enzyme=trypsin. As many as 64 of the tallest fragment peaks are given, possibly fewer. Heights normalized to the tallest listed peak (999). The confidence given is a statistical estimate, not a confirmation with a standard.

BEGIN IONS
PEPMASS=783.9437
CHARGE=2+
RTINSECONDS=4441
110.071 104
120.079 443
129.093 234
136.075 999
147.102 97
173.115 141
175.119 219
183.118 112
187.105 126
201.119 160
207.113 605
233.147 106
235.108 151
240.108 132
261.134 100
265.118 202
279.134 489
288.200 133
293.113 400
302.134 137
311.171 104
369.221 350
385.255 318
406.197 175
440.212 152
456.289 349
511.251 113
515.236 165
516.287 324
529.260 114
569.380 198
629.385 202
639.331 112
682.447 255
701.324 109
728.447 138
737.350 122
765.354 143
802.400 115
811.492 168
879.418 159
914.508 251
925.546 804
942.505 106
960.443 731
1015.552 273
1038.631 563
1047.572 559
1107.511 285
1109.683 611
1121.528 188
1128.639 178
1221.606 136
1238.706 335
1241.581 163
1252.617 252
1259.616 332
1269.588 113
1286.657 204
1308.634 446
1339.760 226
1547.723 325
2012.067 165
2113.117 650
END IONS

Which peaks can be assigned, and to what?
y8: 925.546
y10: 1109.683
y9: 1038.631
y4: 456.289
y11: 1238.706
y3: 385.255
y6: 682.447
y12: 1339.760
y1: 175.119
y5: 569.380
y7: 811.492
b5-H2O: 440.212
internal TEA: 302.134
y2: 288.200
b6: 529.260
b6-H2O: 511.251
b4-H2O: 311.171

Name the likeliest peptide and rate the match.
AGVTEAINELLAPIR (prob. 0.99)

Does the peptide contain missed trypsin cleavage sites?
The peptide contains none.